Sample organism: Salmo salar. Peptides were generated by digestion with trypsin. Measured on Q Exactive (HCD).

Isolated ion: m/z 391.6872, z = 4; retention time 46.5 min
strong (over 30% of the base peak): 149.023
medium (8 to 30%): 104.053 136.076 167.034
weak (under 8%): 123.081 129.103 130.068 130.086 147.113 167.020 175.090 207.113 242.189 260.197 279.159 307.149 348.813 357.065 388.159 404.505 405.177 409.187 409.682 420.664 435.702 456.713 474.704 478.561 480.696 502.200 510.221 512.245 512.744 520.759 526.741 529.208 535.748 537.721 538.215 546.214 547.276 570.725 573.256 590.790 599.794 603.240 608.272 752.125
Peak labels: immonium M 104.053, y1-H2O 129.103, y1-NH3 130.086, immonium Y 136.076, y1 147.113, a2 175.090, y2 260.197, y7^2 435.702, y9-NH3^2 512.245, y9^2 520.759, y10-H2O^2 547.276, y11-H2O^2 590.790, y11^2 599.794, y5-H2O 608.272
Peptide: MAYSAGLMIDNVLK + a calcium ion in place of two protons (+37.947 Da) (site open) 40%; or another sequence or form 60%